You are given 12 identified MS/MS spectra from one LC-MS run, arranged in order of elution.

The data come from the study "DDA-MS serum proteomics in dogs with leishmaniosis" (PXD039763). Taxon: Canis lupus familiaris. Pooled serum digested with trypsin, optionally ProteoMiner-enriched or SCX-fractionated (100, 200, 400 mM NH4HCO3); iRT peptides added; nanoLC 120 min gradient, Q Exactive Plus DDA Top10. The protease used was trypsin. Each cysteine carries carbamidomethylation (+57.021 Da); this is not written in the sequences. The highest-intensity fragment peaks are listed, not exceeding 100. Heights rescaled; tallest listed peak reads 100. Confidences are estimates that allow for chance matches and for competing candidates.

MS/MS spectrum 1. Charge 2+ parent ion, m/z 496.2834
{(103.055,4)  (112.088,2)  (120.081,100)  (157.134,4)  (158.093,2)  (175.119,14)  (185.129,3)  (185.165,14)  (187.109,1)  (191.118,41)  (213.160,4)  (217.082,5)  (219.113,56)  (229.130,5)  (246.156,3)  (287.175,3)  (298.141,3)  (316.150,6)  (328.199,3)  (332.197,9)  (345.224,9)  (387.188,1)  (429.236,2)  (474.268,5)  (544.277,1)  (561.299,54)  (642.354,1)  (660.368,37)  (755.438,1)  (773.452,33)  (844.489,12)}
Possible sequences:
1) FALVSEVAR, very high
Chemical formula: C45H74N12O13 | Precursor mass error: +2.4 ppm | Bonds covered: 8 of 8
What each peak is:
112.088 → Imm-R-NH3
120.081 → Imm-F
157.134 → internal AL-CO
158.093 → y1-NH3
175.119 → y1
185.129 → internal AL
185.165 → internal LV-CO
187.109 → internal VS
191.118 → a2
213.160 → internal LV
217.082 → internal SE
219.113 → b2
229.130 → y2-NH3
246.156 → y2
298.141 → internal VSE-H2O
316.150 → internal VSE
328.199 → y3-NH3
332.197 → b3
345.224 → y3
387.188 → internal SEVA
429.236 → internal LVSE
474.268 → y4
544.277 → y5-NH3
561.299 → y5
642.354 → y6-H2O
660.368 → y6
755.438 → y7-H2O
773.452 → y7
844.489 → y8

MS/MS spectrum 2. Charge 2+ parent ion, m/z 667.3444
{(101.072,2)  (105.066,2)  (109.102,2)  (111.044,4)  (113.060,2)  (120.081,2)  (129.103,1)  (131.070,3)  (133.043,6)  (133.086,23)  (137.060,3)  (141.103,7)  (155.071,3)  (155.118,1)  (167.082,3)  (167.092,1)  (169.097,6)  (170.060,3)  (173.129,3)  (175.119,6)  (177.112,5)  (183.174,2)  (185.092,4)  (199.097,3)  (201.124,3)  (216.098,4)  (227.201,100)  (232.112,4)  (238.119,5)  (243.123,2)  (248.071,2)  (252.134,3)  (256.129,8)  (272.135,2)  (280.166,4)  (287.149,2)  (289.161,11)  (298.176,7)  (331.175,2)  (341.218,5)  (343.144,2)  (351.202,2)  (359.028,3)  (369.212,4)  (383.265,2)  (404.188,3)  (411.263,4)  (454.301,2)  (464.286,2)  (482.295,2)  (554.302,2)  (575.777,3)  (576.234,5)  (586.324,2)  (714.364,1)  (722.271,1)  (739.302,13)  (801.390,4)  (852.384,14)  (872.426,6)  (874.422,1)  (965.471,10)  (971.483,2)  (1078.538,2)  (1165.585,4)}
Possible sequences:
1) APSLLIYGDDNR, very high
Chemical formula: C58H92N16O20 | Precursor mass error: +5.1 ppm | Bonds covered: 9 of 11
What each peak is:
141.103 → a2
169.097 → b2
175.119 → y1
238.119 → b3-H2O
256.129 → b3
272.135 → y2-NH3
280.166 → internal PSL-H2O
289.161 → y2
298.176 → internal PSL
341.218 → a4
351.202 → b4-H2O
369.212 → b4
404.188 → y3
411.263 → internal PSLL
454.301 → a5
464.286 → b5-H2O
482.295 → b5
576.234 → y5
722.271 → y6-NH3
739.302 → y6
852.384 → y7
965.471 → y8
1078.538 → y9
1165.585 → y10

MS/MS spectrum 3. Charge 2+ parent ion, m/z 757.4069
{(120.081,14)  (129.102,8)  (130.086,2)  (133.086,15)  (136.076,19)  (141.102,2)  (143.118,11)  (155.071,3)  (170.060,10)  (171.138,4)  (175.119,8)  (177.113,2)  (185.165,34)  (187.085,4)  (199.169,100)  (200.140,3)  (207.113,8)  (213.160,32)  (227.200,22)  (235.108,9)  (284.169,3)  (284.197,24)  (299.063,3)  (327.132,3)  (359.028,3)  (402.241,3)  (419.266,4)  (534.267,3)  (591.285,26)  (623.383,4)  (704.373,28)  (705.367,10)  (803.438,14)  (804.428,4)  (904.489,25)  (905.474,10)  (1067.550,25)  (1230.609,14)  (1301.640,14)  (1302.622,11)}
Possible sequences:
1) LVAYYTVIGSSGQR, very high
Chemical formula: C68H108N18O21 | Precursor mass error: +3.7 ppm | Bonds covered: 9 of 13
What each peak is:
136.076 → Imm-Y
175.119 → y1
185.165 → a2
207.113 → internal AY-CO
213.160 → b2
235.108 → internal AY
284.197 → b3
327.132 → internal YY
534.267 → y5
591.285 → y6
704.373 → y7
803.438 → y8
904.489 → y9
1067.550 → y10
1230.609 → y11
1301.640 → y12

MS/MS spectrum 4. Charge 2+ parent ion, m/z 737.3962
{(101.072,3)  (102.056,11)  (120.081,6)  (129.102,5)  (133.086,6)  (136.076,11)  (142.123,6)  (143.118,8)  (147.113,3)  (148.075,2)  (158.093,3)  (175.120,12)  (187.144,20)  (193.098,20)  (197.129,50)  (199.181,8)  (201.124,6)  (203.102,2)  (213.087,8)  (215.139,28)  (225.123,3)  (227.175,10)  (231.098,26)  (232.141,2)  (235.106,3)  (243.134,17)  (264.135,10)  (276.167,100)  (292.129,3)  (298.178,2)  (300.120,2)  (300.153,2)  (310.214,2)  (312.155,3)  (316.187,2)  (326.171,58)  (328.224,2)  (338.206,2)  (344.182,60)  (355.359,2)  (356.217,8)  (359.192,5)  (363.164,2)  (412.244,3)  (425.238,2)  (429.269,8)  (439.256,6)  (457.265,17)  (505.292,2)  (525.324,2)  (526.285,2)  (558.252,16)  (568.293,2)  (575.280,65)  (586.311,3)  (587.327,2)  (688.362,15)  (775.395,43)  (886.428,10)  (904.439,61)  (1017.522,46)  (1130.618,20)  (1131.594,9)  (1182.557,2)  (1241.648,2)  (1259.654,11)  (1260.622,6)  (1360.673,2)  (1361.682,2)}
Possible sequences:
1) ITELLESLPSDTR, very high
Chemical formula: C63H108N16O24 | Precursor mass error: +3.8 ppm | Bonds covered: 9 of 12
What each peak is:
102.056 → Imm-E
158.093 → y1-NH3
175.120 → y1
187.144 → a2
197.129 → b2-H2O
199.181 → internal LL-CO
201.124 → internal SL
203.102 → internal TE-CO
213.087 → internal TE-H2O
215.139 → b2
225.123 → internal EL-H2O
227.175 → internal LL
231.098 → internal TE
243.134 → internal EL
276.167 → y2
298.178 → internal SLP
300.120 → internal PSD
316.187 → a3
326.171 → b3-H2O
338.206 → internal ELL-H2O
344.182 → b3
356.217 → internal ELL
429.269 → a4
439.256 → b4-H2O
457.265 → b4
558.252 → y5-NH3
575.280 → y5
688.362 → y6
775.395 → y7
886.428 → y8-H2O
904.439 → y8
1017.522 → y9
1241.648 → y11-H2O
1259.654 → y11

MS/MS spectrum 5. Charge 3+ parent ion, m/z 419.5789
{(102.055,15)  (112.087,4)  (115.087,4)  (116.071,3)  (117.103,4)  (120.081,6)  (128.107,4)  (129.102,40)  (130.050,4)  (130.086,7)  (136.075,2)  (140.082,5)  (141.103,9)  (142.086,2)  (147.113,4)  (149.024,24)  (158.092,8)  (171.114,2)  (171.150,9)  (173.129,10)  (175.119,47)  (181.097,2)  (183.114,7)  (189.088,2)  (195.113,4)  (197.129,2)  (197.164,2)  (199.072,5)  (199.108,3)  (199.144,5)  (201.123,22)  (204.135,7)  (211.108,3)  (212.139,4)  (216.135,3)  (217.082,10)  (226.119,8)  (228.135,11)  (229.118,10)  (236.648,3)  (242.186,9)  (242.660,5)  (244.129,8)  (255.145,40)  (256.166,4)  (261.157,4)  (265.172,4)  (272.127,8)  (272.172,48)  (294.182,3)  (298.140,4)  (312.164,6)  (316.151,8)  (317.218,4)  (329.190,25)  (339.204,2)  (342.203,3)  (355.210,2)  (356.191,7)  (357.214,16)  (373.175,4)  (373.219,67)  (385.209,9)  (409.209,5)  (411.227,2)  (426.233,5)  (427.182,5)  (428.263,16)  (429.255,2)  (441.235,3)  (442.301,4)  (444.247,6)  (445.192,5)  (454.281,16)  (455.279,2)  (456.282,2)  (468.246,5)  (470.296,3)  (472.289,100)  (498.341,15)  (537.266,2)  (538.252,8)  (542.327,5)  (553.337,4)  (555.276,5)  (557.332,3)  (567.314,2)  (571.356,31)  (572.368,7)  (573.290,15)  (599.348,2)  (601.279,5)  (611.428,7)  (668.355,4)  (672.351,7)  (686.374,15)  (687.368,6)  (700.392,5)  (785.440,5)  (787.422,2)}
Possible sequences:
1) IKDISEVVTPR, very high
Chemical formula: C55H97N15O18 | Precursor mass error: +1.0 ppm | Bonds covered: 9 of 10
What each peak is:
102.055 → Imm-E
112.087 → Imm-R-NH3
158.092 → y1-NH3
171.114 → internal TP-CO
171.150 → internal VV-CO
173.129 → internal IS-CO
175.119 → y1
181.097 → internal TP-H2O
183.114 → internal IS-H2O
189.088 → internal SE-CO
199.072 → internal SE-H2O
199.108 → internal TP
199.144 → internal VV
201.123 → internal IS
216.135 → internal KD-CO
217.082 → internal SE
228.135 → y4-NH3++
229.118 → internal DI
236.648 → y4++
242.186 → b2
244.129 → internal KD
255.145 → y2-NH3
272.172 → y2
298.140 → internal DIS-H2O
316.151 → internal DIS
339.204 → b3-H2O
355.210 → y3-H2O
356.191 → y3-NH3
357.214 → b3
373.219 → y3
442.301 → a4
444.247 → internal KDIS
445.192 → internal DISE
454.281 → y4-H2O
470.296 → b4
472.289 → y4
557.332 → b5
571.356 → y5
686.374 → b6
785.440 → b7

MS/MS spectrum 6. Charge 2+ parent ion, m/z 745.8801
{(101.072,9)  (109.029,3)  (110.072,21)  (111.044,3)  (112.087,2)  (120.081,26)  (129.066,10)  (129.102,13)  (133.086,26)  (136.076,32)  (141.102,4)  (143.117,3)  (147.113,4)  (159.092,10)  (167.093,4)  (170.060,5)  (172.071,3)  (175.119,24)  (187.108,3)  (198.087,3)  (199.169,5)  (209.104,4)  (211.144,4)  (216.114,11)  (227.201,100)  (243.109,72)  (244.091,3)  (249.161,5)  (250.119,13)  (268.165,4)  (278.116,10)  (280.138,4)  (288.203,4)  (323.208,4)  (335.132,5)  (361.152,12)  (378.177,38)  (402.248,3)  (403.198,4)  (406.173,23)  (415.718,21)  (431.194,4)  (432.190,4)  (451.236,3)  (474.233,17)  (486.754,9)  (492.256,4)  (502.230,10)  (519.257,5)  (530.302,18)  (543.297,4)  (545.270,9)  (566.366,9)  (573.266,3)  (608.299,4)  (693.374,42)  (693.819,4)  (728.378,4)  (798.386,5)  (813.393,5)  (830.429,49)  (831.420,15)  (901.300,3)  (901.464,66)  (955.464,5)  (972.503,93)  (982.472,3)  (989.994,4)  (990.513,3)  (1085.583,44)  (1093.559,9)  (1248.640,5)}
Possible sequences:
1) AGNYLAAHYQNLR, very high
Chemical formula: C66H99N21O19 | Precursor mass error: +2.0 ppm | Bonds covered: 11 of 12
What each peak is:
101.072 → a2
110.072 → Imm-H
112.087 → Imm-R-NH3
129.066 → b2
136.076 → Imm-Y
172.071 → internal GN
175.119 → y1
209.104 → internal AH
243.109 → b3
250.119 → internal NY-CO
278.116 → internal NY
280.138 → internal AAH
288.203 → y2
378.177 → a4
402.248 → y3
406.173 → b4
415.718 → y6++
451.236 → y7++
486.754 → y8++
502.230 → b5-NH3
519.257 → b5
530.302 → y4
543.297 → y9++
573.266 → b6-NH3
693.374 → y5
798.386 → b8
813.393 → y6-NH3
830.429 → y6
901.464 → y7
972.503 → y8
1085.583 → y9
1248.640 → y10

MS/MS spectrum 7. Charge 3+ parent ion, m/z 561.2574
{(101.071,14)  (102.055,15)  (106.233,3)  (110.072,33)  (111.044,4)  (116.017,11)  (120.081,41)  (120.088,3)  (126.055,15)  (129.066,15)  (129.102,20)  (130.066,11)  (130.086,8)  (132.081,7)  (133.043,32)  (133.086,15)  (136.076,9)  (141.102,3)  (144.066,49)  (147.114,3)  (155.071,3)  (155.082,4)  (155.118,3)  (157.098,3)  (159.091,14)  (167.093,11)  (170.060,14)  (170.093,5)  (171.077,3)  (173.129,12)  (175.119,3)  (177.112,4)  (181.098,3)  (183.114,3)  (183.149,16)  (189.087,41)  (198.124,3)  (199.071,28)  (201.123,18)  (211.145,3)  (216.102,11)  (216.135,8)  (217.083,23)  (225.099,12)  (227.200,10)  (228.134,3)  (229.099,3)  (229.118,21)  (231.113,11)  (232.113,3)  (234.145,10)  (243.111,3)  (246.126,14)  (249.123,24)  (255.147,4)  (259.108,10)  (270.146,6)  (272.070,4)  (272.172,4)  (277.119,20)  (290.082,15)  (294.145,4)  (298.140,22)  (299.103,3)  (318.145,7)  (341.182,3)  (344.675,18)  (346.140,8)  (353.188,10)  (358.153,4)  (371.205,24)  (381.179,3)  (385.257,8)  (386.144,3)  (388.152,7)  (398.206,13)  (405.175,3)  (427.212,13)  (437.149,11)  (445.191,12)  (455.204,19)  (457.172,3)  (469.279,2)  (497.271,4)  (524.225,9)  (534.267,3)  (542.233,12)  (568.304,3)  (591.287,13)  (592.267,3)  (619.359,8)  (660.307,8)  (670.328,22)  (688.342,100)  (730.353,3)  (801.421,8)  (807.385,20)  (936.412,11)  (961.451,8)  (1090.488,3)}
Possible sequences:
1) DTVEFECIPGYHSK, very high
Chemical formula: C74H108N18O25S | Precursor mass error: +3.0 ppm | Bonds covered: 11 of 13
What each peak is:
102.055 → Imm-E
110.072 → Imm-H
120.081 → Imm-F
129.102 → y1-H2O
130.086 → y1-NH3
133.043 → Imm-C(cam)
136.076 → Imm-Y
147.114 → y1
189.087 → a2
199.071 → b2-H2O
216.135 → y2-H2O
217.083 → b2
234.145 → y2
298.140 → b3-H2O
318.145 → internal PGY
344.675 → y6++
353.188 → y3-H2O
358.153 → internal GYH
371.205 → y3
437.149 → internal FEC
445.191 → b4
455.204 → internal PGYH
534.267 → y4
542.233 → internal PGYHS
591.287 → y5
592.267 → b5
670.328 → y6-H2O
688.342 → y6
801.421 → y7
961.451 → y8
1090.488 → y9

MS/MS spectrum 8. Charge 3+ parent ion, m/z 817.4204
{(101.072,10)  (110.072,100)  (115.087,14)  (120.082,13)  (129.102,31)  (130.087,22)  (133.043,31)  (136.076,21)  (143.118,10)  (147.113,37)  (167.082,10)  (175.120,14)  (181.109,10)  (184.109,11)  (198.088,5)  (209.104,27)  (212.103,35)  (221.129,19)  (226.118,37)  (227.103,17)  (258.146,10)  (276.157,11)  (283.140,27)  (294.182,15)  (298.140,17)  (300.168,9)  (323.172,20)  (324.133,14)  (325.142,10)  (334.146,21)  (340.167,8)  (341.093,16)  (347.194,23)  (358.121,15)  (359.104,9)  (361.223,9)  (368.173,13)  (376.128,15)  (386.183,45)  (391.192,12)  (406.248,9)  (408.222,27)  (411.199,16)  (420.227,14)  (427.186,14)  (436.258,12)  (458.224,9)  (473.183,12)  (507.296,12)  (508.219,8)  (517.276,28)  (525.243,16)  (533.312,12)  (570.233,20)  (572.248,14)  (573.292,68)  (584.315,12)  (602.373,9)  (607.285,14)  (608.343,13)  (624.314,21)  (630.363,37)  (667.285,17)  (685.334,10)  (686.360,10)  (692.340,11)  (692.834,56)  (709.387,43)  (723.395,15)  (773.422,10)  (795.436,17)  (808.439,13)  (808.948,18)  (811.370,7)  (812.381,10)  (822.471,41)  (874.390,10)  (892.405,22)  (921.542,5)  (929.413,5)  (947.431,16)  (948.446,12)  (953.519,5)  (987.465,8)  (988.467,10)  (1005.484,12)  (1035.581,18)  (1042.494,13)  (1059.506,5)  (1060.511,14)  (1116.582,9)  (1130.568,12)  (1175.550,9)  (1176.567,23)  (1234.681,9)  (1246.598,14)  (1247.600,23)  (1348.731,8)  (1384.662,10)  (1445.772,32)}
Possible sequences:
1) QSCPPPPQIPNAQNVITTVNFK, very high
Chemical formula: C108H172N30O33S | Precursor mass error: -1.2 ppm | Bonds covered: 17 of 21
What each peak is:
101.072 → a1
120.082 → Imm-F
129.102 → y1-H2O
130.087 → y1-NH3
133.043 → Imm-C(cam)
147.113 → y1
198.088 → b2-H2O
283.140 → internal PNA
294.182 → y2
323.172 → internal PPQ
358.121 → b3-H2O
359.104 → b3-NH3
376.128 → b3
391.192 → y3-NH3
408.222 → y3
411.199 → internal PNAQ
420.227 → internal PPPQ
436.258 → internal PPQI
473.183 → b4
507.296 → y4
517.276 → internal PPPPQ
525.243 → internal PNAQN
533.312 → internal PPPQI
570.233 → b5
608.343 → y5
624.314 → internal PNAQNV
630.363 → internal PPPPQI
667.285 → b6
709.387 → y6
723.395 → y13++
822.471 → y7
874.390 → b8-H2O
892.405 → b8
921.542 → y8
987.465 → b9-H2O
988.467 → b9-NH3
1005.484 → b9
1035.581 → y9
1234.681 → y11
1348.731 → y12
1445.772 → y13

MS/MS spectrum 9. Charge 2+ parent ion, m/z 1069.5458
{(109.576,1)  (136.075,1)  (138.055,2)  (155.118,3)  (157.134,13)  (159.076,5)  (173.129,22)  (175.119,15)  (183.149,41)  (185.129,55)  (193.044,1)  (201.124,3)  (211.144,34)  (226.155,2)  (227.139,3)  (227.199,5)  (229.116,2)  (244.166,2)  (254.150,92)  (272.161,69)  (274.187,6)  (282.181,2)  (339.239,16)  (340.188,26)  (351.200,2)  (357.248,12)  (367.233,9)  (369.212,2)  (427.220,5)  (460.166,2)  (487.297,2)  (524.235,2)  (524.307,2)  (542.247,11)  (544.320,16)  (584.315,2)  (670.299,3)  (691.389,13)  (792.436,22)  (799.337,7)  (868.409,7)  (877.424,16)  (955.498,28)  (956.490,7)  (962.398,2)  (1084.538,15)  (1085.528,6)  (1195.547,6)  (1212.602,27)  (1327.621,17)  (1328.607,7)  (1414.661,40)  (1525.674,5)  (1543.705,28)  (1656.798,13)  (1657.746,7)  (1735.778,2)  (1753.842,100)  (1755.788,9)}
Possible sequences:
1) LASIPLESDQEYTFGNVVR, very high
Chemical formula: C95H148N24O32 | Precursor mass error: +3.7 ppm | Bonds covered: 16 of 18
What each peak is:
136.075 → Imm-Y
157.134 → a2
159.076 → internal AS
173.129 → internal SI-CO
175.119 → y1
183.149 → internal IP-CO
185.129 → b2
201.124 → internal SI
211.144 → internal IP
244.166 → a3
254.150 → b3-H2O
272.161 → b3
274.187 → y2
340.188 → internal PLE
367.233 → b4-H2O
369.212 → internal ASIP
427.220 → internal PLES
460.166 → internal ESDQ
487.297 → y4
542.247 → internal PLESD
544.320 → y5
691.389 → y6
792.436 → y7
877.424 → y15++
955.498 → y8
1084.538 → y9
1212.602 → y10
1327.621 → y11
1414.661 → y12
1543.705 → y13
1656.798 → y14
1753.842 → y15

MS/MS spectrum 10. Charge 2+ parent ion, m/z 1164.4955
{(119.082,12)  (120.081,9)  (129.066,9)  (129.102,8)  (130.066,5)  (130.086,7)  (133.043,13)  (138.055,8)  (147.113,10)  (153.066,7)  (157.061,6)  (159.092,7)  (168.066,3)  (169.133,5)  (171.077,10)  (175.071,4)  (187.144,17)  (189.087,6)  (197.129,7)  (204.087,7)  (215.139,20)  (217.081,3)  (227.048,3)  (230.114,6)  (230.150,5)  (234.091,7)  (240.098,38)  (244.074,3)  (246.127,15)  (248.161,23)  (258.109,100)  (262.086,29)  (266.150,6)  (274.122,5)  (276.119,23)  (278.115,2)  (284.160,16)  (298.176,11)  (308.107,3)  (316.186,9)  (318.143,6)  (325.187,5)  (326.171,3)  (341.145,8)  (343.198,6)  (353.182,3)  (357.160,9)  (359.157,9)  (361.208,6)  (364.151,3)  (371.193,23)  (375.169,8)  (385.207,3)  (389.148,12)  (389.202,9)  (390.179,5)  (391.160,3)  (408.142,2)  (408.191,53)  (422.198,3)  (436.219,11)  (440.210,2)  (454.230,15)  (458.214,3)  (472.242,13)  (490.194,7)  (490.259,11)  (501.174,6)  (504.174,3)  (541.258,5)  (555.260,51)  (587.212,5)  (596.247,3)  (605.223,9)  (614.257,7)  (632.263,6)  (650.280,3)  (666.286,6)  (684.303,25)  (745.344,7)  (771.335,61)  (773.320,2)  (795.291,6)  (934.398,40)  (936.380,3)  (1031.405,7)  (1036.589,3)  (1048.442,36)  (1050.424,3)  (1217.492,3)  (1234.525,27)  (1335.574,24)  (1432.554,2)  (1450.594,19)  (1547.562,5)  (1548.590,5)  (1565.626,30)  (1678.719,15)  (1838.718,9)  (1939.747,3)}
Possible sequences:
1) SSTLTCLDDTWNYSEFCTK, very high
Chemical formula: C99H146N24O37S2 | Precursor mass error: +1.8 ppm | Bonds covered: 17 of 18
What each peak is:
120.081 → Imm-F
129.102 → y1-H2O
130.086 → y1-NH3
133.043 → Imm-C(cam)
147.113 → y1
157.061 → b2-H2O
159.092 → Imm-W
171.077 → internal ST-H2O
175.071 → b2
187.144 → internal TL-CO
189.087 → internal ST
197.129 → internal TL-H2O
215.139 → internal TL
217.081 → internal DT
230.150 → y2-H2O
234.091 → internal TC-CO
244.074 → internal TC-H2O
246.127 → internal CL-CO
248.161 → y2
258.109 → b3-H2O
262.086 → internal TC
274.122 → internal CL
276.119 → b3
278.115 → internal NY
298.176 → internal TLT-H2O
308.107 → internal FC
316.186 → internal TLT
357.160 → internal LTC-H2O
361.208 → a4
364.151 → internal SEF
371.193 → b4-H2O
375.169 → internal LTC
389.148 → internal CLD
389.202 → b4
390.179 → y3-H2O
391.160 → y3-NH3
408.191 → y3
472.242 → b5-H2O
490.194 → internal TCLD
504.174 → internal CLDD
555.260 → y4
632.263 → b6-H2O
650.280 → b6
666.286 → y5-H2O
684.303 → y5
771.335 → y6
934.398 → y7
1031.405 → y8-NH3
1048.442 → y8
1217.492 → y9-NH3
1234.525 → y9
1335.574 → y10
1450.594 → y11
1548.590 → y12-NH3
1565.626 → y12
1678.719 → y13
1838.718 → y14

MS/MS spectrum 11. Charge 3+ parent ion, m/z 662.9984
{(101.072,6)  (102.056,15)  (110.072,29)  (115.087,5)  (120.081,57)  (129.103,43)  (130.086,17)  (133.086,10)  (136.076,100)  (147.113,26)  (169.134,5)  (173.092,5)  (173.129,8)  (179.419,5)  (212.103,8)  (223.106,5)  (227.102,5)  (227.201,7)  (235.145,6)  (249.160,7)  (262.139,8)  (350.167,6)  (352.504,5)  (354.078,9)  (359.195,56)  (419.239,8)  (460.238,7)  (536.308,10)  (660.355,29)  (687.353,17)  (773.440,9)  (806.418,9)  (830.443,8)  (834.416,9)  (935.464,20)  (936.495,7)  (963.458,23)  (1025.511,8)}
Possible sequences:
1) QSNNKYAASSYLSLTPDK, high
Chemical formula: C86H135N23O31 | Precursor mass error: +2.0 ppm | Bonds covered: 7 of 17
What each peak is:
101.072 → a1
129.103 → y1-H2O
130.086 → y1-NH3
136.076 → Imm-Y
147.113 → y1
262.139 → y2
359.195 → y3
460.238 → y4
660.355 → y6
773.440 → y7
936.495 → y8

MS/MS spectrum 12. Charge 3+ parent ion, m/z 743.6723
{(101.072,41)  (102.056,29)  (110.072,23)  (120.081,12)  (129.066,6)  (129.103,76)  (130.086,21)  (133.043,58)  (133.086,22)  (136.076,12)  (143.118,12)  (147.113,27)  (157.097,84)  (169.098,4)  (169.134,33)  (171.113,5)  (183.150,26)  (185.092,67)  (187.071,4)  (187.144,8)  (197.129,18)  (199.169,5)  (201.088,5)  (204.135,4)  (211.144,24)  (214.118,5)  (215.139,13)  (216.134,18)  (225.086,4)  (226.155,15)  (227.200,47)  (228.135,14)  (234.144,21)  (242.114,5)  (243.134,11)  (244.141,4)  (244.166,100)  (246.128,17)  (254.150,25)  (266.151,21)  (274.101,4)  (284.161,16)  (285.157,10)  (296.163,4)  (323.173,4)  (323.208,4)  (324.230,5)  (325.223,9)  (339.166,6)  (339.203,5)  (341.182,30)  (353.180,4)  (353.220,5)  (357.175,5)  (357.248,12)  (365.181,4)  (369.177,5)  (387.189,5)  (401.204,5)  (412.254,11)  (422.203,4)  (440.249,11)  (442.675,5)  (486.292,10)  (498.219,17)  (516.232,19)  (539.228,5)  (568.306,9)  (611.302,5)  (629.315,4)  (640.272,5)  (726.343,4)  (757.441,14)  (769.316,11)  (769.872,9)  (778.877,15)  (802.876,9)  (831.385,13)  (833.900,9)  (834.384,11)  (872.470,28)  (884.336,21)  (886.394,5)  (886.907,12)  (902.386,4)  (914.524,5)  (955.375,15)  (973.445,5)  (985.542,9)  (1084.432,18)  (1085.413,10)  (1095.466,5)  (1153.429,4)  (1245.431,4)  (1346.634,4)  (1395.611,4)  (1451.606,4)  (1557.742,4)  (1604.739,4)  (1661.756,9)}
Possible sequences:
1) KCSYTEDAECIDGTIEIPK, very high
Chemical formula: C93H149N23O36S2 | Precursor mass error: -1.2 ppm | Bonds covered: 13 of 18
What each peak is:
102.056 → Imm-E
129.103 → y1-H2O
130.086 → y1-NH3
133.043 → Imm-C(cam)
136.076 → Imm-Y
147.113 → y1
226.155 → y2-H2O
244.166 → y2
274.101 → internal DGT
357.248 → y3
387.189 → internal IDGT
401.204 → internal GTIE
442.675 → b7++
486.292 → y4
539.228 → b4
629.315 → y11-NH3++
640.272 → b5
757.441 → y7
769.316 → b6
872.470 → y8
884.336 → b7
955.375 → b8
985.542 → y9
1084.432 → b9